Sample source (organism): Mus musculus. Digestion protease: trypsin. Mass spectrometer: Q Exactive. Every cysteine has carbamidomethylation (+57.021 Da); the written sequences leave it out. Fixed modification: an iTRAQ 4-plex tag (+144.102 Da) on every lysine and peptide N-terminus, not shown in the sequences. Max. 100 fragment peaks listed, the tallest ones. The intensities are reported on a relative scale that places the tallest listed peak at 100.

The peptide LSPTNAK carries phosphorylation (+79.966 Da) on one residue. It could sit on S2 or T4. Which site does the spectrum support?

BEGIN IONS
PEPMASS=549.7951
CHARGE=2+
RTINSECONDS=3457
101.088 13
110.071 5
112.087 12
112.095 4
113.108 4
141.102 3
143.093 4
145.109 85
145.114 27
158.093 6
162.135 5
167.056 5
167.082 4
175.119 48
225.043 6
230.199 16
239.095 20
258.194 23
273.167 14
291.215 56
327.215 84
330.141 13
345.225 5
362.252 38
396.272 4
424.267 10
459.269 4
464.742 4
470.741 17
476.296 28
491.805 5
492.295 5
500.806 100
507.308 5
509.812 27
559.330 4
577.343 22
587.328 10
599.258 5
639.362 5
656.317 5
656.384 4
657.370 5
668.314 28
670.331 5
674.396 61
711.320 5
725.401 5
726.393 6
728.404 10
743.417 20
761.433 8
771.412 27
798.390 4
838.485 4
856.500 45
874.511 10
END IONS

Supporting ion data: y4 at 577.343 and y5 at 674.396. Fit: S2, not T4. The modification is assigned to S2: LS(ph)PTNAK.

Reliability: 0.99
Ions assigned: 145.109 (whole tag), 230.199 (a1), 258.194 (b1), 291.215 (y1), 327.215 (b2-98), 345.225 (y2-17), 362.252 (y2), 424.267 (b3-98), 459.269 (y3-17), 476.296 (y3), 500.806 (precursor-98^2), 559.330 (y4-18), 577.343 (y4), 639.362 (b5-98), 656.384 (y5-18), 657.370 (y5-17), 674.396 (y5), 743.417 (y6-98)